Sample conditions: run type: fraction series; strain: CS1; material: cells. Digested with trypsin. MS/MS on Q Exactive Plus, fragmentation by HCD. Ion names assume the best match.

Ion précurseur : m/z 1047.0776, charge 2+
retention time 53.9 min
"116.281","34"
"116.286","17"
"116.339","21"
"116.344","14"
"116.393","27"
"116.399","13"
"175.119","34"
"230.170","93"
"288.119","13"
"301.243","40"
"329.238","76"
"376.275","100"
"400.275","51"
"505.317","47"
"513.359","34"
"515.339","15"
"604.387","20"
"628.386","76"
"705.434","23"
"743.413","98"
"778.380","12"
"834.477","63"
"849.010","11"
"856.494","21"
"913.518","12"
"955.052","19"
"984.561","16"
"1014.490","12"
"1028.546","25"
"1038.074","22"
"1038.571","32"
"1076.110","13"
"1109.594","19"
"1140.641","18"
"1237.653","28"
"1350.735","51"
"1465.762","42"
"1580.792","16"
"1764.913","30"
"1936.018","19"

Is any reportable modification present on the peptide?
Yep: a TMT 6/10/11-plex tag on the N-terminus.

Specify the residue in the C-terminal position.
Arginine, symbol R.

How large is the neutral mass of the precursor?
The expression (m/z − 1.00728) × 2 evaluates to 2092.141 Da.

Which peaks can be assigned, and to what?
- 175.119: y(1) +R
- 1109.594: y(10)
- 1237.653: y(12) +GA
- 1350.735: y(13) +L
- 1465.762: y(14) +D
- 1580.792: y(15) +D
- 1764.913: y(17) +AL
- 329.238: b(1) +[TMT6plex]-V
- 400.275: b(2) +A
- 513.359: b(3) +L
- 628.386: b(4) +D
- 743.413: b(5) +D
- 856.494: b(6) +L
- 913.518: b(7) +G
- 984.561: b(8) +A
- 301.243: a(1)
- 1038.074: parent-18^2
- 230.170: intact tag
- 1038.571: parent-18^2+i

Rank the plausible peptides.
[TMT6plex]-VALDDLGAGYSSLNLLSR 99%

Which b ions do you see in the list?
b1, b2, b3, b4, b5, b6, b7 and b8.

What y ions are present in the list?
y1, y10, y12, y13, y14, y15 and y17.

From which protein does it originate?
EAL domain-containing protein (E8L03_16205, A0ABX6NII4), residues 256 to 273 (not unique: other genes encoding it, 1).